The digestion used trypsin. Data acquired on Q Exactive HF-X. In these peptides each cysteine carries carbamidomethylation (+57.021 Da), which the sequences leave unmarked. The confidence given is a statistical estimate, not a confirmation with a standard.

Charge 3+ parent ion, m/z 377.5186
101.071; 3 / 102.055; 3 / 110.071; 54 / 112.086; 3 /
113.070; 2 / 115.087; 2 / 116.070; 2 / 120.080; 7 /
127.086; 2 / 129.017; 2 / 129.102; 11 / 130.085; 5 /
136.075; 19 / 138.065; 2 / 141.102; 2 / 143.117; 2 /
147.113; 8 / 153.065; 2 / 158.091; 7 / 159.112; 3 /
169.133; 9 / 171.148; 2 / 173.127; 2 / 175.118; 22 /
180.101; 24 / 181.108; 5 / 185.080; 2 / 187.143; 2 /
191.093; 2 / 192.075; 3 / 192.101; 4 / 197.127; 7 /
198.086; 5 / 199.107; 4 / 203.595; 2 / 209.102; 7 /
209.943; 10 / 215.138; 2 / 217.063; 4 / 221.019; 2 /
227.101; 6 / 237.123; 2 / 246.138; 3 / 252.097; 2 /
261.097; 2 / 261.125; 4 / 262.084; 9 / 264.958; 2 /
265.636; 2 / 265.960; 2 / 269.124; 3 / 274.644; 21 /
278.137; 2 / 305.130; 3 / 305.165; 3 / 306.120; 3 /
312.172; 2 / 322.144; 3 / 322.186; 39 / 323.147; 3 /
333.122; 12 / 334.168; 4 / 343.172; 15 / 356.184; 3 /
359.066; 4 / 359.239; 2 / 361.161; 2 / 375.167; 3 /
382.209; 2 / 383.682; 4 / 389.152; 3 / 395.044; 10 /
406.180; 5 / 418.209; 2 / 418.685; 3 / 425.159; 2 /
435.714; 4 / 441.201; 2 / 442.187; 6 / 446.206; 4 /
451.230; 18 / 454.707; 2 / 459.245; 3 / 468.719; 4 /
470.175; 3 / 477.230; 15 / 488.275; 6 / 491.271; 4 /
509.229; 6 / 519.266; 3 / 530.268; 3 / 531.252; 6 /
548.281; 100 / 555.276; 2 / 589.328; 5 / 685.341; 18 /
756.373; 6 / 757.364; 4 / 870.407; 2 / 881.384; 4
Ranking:
  LM[+15.9949]NAHPEFR [99%]
PTMs: oxidation on M2 | Error: +0.1 ppm | Backbone bonds with an ion: 8 of 8 | Measured neutral mass: 1129.534 Da
Marked peaks: y4 548.281 | imm(H) 110.071 | y2 322.186 | y1 175.118 | y4(2+) 274.644 | y3 451.230 | y5 685.341 | y8-CH4SO(2+) 477.230 | y5(2+) 343.172 | int M[+15.9949]NA 333.122 | int M[+15.9949]N 262.084 | b2-CH4SO 197.127 | y1-NH3 158.091 | imm(F) 120.080 | int AH 209.102 | y4-NH3 531.252 | y8(2+) 509.229 | y6 756.373 | int PE 227.101 | int AH-CO 181.108 | int PE-CO 199.107 | y7(2+) 435.714 | b2 261.125 | b4 446.206 | y5-H2O(2+) 334.168 | b3 375.167 | int NAH 323.147 | precursor-CH4SO(3+) 356.184 | y2-NH3 305.165 | y4-H2O 530.268 | imm(R-NH3) 112.086 | imm(E) 102.055 | b5-CH4SO 519.266 | b4-CH4SO 382.209 | y4-H2O(2+) 265.636 | y7 870.407 | a4 418.209